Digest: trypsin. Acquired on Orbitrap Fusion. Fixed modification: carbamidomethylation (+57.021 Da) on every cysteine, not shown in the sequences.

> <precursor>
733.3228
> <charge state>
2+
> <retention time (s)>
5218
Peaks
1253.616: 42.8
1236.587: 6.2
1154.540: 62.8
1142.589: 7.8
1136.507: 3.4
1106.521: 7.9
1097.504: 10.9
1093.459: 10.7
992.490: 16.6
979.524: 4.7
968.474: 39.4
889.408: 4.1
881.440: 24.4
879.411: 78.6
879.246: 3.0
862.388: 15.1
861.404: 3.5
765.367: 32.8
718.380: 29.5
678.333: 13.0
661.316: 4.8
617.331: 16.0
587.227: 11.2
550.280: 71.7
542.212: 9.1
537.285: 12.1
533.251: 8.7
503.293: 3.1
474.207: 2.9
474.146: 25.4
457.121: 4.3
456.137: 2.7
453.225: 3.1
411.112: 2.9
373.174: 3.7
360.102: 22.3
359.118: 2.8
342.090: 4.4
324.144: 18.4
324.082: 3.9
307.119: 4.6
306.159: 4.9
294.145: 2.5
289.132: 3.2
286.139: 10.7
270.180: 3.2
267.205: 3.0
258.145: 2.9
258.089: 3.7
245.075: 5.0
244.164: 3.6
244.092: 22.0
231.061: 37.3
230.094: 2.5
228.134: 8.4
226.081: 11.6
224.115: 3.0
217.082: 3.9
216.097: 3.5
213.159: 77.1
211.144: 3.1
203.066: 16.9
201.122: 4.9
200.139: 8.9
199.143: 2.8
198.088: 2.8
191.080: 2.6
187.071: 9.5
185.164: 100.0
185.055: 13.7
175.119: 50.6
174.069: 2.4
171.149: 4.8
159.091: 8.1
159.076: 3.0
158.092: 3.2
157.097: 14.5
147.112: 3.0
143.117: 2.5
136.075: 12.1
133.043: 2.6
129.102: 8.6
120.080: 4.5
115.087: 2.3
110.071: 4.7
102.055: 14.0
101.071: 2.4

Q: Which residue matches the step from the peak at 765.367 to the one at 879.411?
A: Difference 114.044, in line with asparagine (N) (residue mass 114.043).

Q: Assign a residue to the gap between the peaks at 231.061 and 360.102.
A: Difference 129.041, in line with glutamate (E) (residue mass 129.043).

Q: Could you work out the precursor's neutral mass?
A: First m/z − 1.00728, then × 2: 1464.631 Da.

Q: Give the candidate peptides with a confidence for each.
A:
1. DDENINSQPFMR, high, 99%

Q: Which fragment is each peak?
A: 175.119 y1, 306.159 y2, 453.225 y3, 550.280 y4, 678.333 y5, 765.367 y6, 879.411 y7, 992.490 y8, 1106.521 y9, 231.061 b2, 360.102 b3, 474.146 b4, 587.227 b5, 158.092 y1-NH3, 289.132 y2-NH3, 533.251 y4-NH3, 661.316 y5-NH3, 861.404 y7-H2O, 862.388 y7-NH3, 342.090 b3-H2O, 456.137 b4-H2O, 457.121 b4-NH3, 203.066 a2, 359.118 internal DEN, 101.071 imm Q, 102.055 imm E, 120.080 imm F

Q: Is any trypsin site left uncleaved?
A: No site was missed.

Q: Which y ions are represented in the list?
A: y1, y2, y3, y4, y5, y6, y7, y8 and y9.